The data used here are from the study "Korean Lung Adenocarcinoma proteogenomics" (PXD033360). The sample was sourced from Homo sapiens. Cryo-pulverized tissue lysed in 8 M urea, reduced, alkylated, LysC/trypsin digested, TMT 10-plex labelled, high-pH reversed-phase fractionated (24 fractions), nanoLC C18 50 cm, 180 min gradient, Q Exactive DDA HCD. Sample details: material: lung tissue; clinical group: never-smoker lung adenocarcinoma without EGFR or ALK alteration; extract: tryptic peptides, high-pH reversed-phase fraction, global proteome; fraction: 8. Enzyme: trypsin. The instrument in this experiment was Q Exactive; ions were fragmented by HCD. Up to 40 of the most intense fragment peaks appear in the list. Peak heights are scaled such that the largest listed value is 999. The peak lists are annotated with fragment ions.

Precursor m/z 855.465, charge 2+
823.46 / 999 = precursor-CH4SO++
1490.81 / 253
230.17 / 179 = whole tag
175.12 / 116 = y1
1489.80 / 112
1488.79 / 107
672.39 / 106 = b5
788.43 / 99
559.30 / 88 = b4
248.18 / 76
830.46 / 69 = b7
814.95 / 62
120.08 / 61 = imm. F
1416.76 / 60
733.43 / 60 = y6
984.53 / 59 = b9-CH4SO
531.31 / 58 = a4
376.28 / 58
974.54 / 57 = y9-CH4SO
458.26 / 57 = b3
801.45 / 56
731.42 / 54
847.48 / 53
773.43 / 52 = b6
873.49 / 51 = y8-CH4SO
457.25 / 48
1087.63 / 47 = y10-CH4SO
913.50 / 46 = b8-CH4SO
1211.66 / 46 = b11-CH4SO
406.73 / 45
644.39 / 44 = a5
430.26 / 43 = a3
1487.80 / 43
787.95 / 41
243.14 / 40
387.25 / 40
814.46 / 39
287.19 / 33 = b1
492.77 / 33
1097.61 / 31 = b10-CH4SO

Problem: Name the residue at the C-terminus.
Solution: R, arginine.

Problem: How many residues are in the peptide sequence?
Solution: Residue count: 14.

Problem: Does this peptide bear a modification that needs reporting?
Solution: Yes. Reportable: a TMT 6/10/11-plex tag on the N-terminus and oxidation on M8.

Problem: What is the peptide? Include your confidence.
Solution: (+229.16)-GGNTLTGM(+15.99)ALNFIR (prob. 99%)

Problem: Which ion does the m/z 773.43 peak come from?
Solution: m/z 773.43 is identified as b6, representing the first 6 residues (GGNTLT), charge 1+.

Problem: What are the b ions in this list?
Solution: b1, b3, b4, b5, b6 and b7.

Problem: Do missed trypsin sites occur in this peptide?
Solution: There are none.

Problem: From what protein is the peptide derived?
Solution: Collagen alpha-1(XII) chain (COL12A1, Q99715), residues 1273 to 1286.